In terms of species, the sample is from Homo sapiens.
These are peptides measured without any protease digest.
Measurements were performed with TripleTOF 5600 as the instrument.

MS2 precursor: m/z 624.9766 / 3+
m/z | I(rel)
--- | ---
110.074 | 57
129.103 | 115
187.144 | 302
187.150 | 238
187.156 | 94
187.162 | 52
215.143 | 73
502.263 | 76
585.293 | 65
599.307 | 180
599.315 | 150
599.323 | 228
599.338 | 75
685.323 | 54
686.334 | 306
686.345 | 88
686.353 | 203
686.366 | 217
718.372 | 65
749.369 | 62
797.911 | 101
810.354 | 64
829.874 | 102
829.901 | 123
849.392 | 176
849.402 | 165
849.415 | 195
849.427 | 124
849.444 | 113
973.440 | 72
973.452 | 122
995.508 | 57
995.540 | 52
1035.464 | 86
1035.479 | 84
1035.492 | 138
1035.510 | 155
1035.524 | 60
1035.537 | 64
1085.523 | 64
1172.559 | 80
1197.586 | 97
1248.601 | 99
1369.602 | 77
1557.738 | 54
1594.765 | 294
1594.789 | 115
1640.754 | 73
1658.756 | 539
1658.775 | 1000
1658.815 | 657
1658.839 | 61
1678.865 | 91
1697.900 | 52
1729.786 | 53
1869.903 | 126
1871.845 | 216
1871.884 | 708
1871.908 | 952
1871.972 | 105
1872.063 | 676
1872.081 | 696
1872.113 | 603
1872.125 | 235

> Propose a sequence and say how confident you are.
- TIPKNM(+15.99)HWYSPPERT (near certain, 99%)

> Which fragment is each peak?
m/z 1658.775: y13+
m/z 686.334: b11++
m/z 187.144: a2+
m/z 849.415: y7+
m/z 599.315: y5+
m/z 1035.492: y8+
m/z 829.901: y13++
m/z 1594.789: y13-CH4SO+
m/z 686.345: y6+
m/z 1172.559: y9+
m/z 502.263: y4+
m/z 215.143: b2+
m/z 1640.754: y13-H2O+
m/z 585.293: b9-H2O++
m/z 110.074: immonium H

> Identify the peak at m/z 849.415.
Identity of m/z 849.415: y7+ - the last 7 residues (YSPPERT), charge 1+.

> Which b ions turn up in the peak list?
b2 and b11.

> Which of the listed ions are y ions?
y4, y5, y6, y7, y8, y9 and y13.

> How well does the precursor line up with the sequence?
Against the calculated m/z of 624.9736, the error is +4.9 ppm.